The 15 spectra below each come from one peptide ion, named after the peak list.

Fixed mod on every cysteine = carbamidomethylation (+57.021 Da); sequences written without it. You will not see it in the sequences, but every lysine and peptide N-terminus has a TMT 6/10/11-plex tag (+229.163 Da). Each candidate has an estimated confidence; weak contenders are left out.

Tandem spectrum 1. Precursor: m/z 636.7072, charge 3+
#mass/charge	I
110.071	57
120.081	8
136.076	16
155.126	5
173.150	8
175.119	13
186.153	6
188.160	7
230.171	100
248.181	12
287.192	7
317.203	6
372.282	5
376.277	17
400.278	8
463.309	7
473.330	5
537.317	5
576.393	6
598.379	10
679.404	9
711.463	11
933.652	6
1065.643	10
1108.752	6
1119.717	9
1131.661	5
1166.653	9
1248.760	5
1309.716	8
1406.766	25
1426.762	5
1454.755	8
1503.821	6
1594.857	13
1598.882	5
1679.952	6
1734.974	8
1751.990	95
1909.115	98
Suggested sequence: GLMEEGEKLSK - 90%
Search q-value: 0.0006; Organism: Homo sapiens
Fragment assignments:
  230.171 intact tag
  287.192 b1
  372.282 a2
  376.277 y1
  400.278 b2
  463.309 y2
  576.393 y3
  933.652 y4
  1119.717 y6
  1248.760 y7

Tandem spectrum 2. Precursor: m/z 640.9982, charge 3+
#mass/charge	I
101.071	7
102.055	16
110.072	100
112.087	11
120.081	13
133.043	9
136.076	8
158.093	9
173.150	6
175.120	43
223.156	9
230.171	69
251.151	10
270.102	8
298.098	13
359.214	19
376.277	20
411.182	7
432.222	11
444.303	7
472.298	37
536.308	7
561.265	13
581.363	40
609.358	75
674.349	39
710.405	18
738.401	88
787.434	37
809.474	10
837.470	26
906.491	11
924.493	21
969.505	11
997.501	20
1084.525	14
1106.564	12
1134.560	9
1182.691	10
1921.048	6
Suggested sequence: ELHEVCHLLEQER - 99%
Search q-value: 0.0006; Organism: Homo sapiens
Fragment assignments:
  101.071 immonium Q
  102.055 immonium E
  110.072 immonium H
  112.087 immonium R-NH3
  133.043 immonium C(cam)
  158.093 y1-NH3
  175.120 y1
  223.156 int. LH-CO
  230.171 intact tag
  251.151 int. LH
  270.102 int. CH-CO
  298.098 int. CH
  359.214 b1
  411.182 int. CHL
  432.222 y3
  444.303 a2
  472.298 b2
  561.265 y4
  581.363 a3
  609.358 b3
  674.349 y5
  710.405 a4
  738.401 b4
  787.434 y6
  809.474 a5
  837.470 b5
  906.491 y7-H2O
  924.493 y7
  969.505 a6
  997.501 b6
  1084.525 y8
  1106.564 a7
  1134.560 b7

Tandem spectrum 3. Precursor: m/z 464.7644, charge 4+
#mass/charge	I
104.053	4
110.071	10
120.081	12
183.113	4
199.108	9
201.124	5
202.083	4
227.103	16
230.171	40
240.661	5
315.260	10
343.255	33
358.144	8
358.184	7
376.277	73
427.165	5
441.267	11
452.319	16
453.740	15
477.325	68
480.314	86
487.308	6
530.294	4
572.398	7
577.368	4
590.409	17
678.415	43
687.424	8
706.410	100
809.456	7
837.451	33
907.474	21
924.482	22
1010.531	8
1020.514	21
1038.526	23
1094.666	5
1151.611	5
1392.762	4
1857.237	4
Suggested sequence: LHPEMSNLDLTK - 99%
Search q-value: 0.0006; Organism: Homo sapiens
Fragment assignments:
  104.053 immonium M
  110.071 immonium H
  199.108 int. PE-CO
  202.083 int. SN
  227.103 int. PE
  230.171 intact tag
  240.661 b2(2+)
  315.260 a1
  343.255 b1
  358.144 int. PEM
  376.277 y1
  452.319 a2
  453.740 b6-H2O(2+)
  477.325 y2
  480.314 b2
  572.398 y3-H2O
  577.368 b3
  590.409 y3
  678.415 a4
  687.424 y4-H2O
  706.410 b4
  809.456 a5
  837.451 b5
  924.482 b6
  1010.531 a7
  1020.514 b7-H2O
  1038.526 b7
  1151.611 b8

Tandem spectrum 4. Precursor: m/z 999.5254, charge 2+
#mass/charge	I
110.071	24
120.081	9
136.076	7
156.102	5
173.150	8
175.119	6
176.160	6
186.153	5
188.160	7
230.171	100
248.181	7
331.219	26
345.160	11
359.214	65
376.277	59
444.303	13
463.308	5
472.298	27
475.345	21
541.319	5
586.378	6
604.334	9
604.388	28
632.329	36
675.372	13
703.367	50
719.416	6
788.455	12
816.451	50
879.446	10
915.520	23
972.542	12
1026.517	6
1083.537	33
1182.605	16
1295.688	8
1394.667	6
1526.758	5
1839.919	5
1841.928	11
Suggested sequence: EICALVGFCDEVK - 99%
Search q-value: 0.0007; Organism: Homo sapiens
Fragment assignments:
  120.081 immonium F
  230.171 intact tag
  331.219 a1
  345.160 int. ICA
  359.214 b1
  376.277 y1
  444.303 a2
  472.298 b2
  475.345 y2
  586.378 y3-H2O
  604.334 a3
  604.388 y3
  632.329 b3
  675.372 a4
  703.367 b4
  719.416 y4
  788.455 a5
  816.451 b5
  879.446 y5
  915.520 b6
  972.542 b7
  1026.517 y6
  1083.537 y7
  1182.605 y8
  1295.688 y9
  1394.667 b10
  1526.758 y11

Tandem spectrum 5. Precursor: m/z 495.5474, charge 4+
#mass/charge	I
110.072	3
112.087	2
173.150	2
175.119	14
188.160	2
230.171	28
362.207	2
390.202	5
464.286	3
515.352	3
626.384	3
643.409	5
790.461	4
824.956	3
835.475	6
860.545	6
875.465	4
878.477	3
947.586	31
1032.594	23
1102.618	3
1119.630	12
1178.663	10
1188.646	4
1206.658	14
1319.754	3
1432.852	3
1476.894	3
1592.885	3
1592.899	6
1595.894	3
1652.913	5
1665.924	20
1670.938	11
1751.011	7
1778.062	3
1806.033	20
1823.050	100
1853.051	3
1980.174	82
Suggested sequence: CIKGDSSIQKR - 99%
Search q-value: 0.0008; Organism: Homo sapiens
Fragment assignments:
  112.087 immonium R-NH3
  175.119 y1
  230.171 intact tag
  362.207 a1
  390.202 b1
  515.352 y2-NH3
  643.409 y3-NH3
  860.545 b3
  947.586 y6
  1032.594 b5
  1119.630 b6
  1178.663 a7
  1188.646 b7-H2O
  1206.658 b7
  1319.754 b8
  1476.894 y9

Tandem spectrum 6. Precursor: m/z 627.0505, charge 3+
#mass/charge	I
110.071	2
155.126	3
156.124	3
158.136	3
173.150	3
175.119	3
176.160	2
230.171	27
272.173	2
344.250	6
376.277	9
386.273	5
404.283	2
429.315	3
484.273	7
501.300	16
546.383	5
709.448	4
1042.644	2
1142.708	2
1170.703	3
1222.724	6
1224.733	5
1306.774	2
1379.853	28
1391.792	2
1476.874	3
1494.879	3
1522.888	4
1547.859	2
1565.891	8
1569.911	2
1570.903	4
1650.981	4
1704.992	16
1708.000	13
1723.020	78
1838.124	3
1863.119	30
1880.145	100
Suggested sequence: RDPSKQYGLK - 90%
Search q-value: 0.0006; Organism: Homo sapiens
Fragment assignments:
  230.171 intact tag
  376.277 y1
  386.273 b1
  484.273 b2-NH3
  501.300 b2
  546.383 y3
  709.448 y4
  1042.644 b5
  1142.708 a6
  1170.703 b6

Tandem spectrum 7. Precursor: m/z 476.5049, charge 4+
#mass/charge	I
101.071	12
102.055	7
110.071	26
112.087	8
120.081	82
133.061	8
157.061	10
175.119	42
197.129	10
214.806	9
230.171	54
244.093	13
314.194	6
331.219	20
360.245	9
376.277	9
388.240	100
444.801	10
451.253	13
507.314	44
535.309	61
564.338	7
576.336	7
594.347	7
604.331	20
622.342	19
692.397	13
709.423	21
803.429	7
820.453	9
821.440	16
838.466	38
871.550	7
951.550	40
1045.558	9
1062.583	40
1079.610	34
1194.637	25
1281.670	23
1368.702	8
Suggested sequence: TGFSSDQIEQLHRR - 99%
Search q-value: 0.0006; Organism: Homo sapiens
Fragment assignments:
  101.071 immonium Q
  102.055 immonium E
  110.071 immonium H
  112.087 immonium R-NH3
  120.081 immonium F
  175.119 y1
  230.171 intact tag
  244.093 int. DQ
  314.194 y2-NH3
  331.219 b1
  360.245 a2
  388.240 b2
  451.253 y3-NH3
  507.314 a3
  535.309 b3
  564.338 y4-NH3
  594.347 a4
  604.331 b4-H2O
  622.342 b4
  692.397 y5-NH3
  709.423 y5
  820.453 y6-H2O
  821.440 y6-NH3
  838.466 y6
  951.550 y7
  1062.583 y8-NH3
  1079.610 y8
  1194.637 y9
  1281.670 y10
  1368.702 y11

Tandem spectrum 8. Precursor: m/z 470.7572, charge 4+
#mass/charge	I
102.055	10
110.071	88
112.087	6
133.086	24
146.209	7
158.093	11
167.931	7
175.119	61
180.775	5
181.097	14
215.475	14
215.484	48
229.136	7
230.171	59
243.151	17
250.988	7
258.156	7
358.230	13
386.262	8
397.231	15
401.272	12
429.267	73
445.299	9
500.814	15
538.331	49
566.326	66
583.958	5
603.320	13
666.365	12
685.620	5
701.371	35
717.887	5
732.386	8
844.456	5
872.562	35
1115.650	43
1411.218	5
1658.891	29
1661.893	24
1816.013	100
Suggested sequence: VKADQDSEAM[Oxidation]RR - 90%
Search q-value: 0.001; Organism: Homo sapiens
Fragment assignments:
  102.055 immonium E
  112.087 immonium R-NH3
  158.093 y1-NH3
  175.119 y1
  230.171 intact tag
  500.814 b5(2+)
  666.365 b8(2+)
  701.371 y6-CH4SO
  872.562 b4
  1115.650 b6

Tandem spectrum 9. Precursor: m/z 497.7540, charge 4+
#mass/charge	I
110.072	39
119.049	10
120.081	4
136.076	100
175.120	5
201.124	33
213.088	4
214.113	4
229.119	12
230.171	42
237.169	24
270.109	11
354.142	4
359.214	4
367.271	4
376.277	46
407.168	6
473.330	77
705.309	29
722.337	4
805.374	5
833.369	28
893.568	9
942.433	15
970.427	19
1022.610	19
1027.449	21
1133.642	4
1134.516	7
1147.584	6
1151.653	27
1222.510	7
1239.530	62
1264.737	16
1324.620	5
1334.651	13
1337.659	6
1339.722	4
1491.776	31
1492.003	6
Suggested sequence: EACDQHGPDLYPK - 99%
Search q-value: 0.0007; Organism: Homo sapiens
Fragment assignments:
  110.072 immonium H
  136.076 immonium Y
  201.124 int. DL-CO
  213.088 int. PD
  229.119 int. DL
  230.171 intact tag
  237.169 y2(2+)
  270.109 int. GPD
  359.214 b1
  376.277 y1
  407.168 int. HGPD
  473.330 y2
  705.309 b4
  805.374 a5
  833.369 b5
  942.433 a6
  970.427 b6
  1027.449 b7
  1222.510 b9-NH3
  1239.530 b9

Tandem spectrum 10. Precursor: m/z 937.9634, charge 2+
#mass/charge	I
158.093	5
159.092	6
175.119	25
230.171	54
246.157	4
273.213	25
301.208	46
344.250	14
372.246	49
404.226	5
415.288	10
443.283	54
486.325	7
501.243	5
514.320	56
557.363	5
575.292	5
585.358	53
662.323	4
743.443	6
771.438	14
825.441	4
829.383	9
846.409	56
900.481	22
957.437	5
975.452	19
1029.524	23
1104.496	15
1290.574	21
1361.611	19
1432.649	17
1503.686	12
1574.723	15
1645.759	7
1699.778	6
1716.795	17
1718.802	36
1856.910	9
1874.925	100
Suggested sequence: AAAAAWEEPSSGNGTAR - 99%
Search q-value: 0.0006; Organism: Homo sapiens
Fragment assignments:
  158.093 y1-NH3
  159.092 immonium W
  175.119 y1
  230.171 intact tag
  246.157 y2
  273.213 a1
  301.208 b1
  344.250 a2
  372.246 b2
  404.226 y4
  415.288 a3
  443.283 b3
  486.325 a4
  501.243 y5-NH3
  514.320 b4
  557.363 a5
  575.292 y6
  585.358 b5
  662.323 y7
  743.443 a6
  771.438 b6
  829.383 y9-NH3
  846.409 y9
  900.481 b7
  957.437 y10-H2O
  975.452 y10
  1029.524 b8
  1104.496 y11
  1290.574 y12
  1361.611 y13
  1432.649 y14
  1503.686 y15
  1574.723 y16
  1874.925 parent

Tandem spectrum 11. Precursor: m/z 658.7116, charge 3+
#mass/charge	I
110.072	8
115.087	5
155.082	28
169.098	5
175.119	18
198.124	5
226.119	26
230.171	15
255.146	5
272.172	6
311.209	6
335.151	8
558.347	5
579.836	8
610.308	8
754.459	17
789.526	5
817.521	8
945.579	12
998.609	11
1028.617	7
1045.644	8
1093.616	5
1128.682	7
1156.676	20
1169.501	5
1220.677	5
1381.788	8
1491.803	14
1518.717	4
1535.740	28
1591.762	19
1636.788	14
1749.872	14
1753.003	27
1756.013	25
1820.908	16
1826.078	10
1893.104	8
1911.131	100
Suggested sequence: TKEAGM[Oxidation]QPQLQIR - 90%
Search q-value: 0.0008; Organism: Homo sapiens
Fragment assignments:
  175.119 y1
  230.171 intact tag
  754.459 y6
  789.526 a3
  817.521 b3
  945.579 b5
  1028.617 b6-CH4SO
  1093.616 y10-CH4SO
  1156.676 b7-CH4SO
  1220.677 b7
  1381.788 b9-CH4SO

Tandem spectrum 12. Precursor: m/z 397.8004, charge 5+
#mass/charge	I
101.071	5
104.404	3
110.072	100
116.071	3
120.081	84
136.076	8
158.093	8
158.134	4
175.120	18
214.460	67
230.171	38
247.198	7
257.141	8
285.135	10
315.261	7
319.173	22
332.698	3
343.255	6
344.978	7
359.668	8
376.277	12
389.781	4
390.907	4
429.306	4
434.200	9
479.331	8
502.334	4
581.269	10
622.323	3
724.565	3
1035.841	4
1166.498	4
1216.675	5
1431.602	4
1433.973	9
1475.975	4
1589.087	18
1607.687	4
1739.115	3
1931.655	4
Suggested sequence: LNQHNHFFHFDGSR - 90%
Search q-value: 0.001; Organism: Homo sapiens
Fragment assignments:
  101.071 immonium Q
  110.072 immonium H
  120.081 immonium F
  158.093 y1-NH3
  175.120 y1
  230.171 intact tag
  257.141 int. HF-CO
  285.135 int. HF
  315.261 a1
  319.173 y3
  343.255 b1
  359.668 y6(2+)
  429.306 a2
  434.200 y4
  581.269 y5

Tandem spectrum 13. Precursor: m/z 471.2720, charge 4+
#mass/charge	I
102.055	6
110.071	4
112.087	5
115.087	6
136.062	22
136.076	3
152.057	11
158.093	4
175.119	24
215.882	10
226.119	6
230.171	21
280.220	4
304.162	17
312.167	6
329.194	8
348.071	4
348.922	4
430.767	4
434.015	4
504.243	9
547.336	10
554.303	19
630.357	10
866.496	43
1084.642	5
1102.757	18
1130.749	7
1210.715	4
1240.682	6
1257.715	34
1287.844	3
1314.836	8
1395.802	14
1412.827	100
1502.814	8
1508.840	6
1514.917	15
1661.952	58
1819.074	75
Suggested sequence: KKGEM[Oxidation]TAEER - 90%
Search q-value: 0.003; Organism: Homo sapiens
Fragment assignments:
  102.055 immonium E
  112.087 immonium R-NH3
  158.093 y1-NH3
  175.119 y1
  230.171 intact tag
  304.162 y2
  504.243 y4
  1102.757 a4
  1130.749 b4
  1314.836 b6-CH4SO
  1514.917 b8-CH4SO

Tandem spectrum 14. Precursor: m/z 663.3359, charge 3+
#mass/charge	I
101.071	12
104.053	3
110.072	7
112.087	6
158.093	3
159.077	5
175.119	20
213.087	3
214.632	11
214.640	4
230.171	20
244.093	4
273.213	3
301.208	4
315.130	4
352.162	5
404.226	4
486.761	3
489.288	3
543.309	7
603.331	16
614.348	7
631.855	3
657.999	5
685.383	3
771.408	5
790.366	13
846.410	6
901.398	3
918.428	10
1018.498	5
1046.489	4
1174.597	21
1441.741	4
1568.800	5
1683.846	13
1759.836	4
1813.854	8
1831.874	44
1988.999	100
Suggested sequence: ASTNPDRVQGAGGQNMR - 90%
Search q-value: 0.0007; Organism: Homo sapiens
Fragment assignments:
  101.071 immonium Q
  104.053 immonium M
  112.087 immonium R-NH3
  158.093 y1-NH3
  175.119 y1
  230.171 intact tag
  273.213 a1
  301.208 b1
  489.288 b3
  603.331 b4
  790.366 y8
  901.398 y9-NH3
  918.428 y9
  1568.800 b14

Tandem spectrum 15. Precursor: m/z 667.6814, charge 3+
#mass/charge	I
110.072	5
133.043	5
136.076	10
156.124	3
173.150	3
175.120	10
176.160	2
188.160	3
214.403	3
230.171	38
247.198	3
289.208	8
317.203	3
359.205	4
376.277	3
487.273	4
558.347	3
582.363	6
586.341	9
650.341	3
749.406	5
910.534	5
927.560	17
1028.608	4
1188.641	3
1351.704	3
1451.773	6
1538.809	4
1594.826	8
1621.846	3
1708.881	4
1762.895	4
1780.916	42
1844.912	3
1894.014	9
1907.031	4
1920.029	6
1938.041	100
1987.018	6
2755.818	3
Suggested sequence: SM[Oxidation]SVYCTPNKPSR - 99%
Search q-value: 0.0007; Organism: Homo sapiens
Fragment assignments:
  133.043 immonium C(cam)
  136.076 immonium Y
  175.120 y1
  230.171 intact tag
  289.208 a1
  317.203 b1
  359.205 y3
  487.273 b3-CH4SO
  586.341 b4-CH4SO
  650.341 b4
  749.406 b5-CH4SO
  910.534 y6-NH3
  927.560 y6
  1028.608 y7
  1188.641 y8
  1351.704 y9

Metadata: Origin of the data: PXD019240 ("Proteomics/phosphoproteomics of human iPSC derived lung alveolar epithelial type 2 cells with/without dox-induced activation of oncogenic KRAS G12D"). The sample analysed here came from Homo sapiens. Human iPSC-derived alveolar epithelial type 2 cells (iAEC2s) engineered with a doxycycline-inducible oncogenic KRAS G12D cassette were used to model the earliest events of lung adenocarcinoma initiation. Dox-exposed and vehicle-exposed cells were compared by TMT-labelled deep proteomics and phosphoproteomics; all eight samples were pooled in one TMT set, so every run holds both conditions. Digestion of the proteins employed trypsin. The data come from Q Exactive HF-X. Processing: isotope clusters collapsed and converted to charge 1; other peaks left as measured.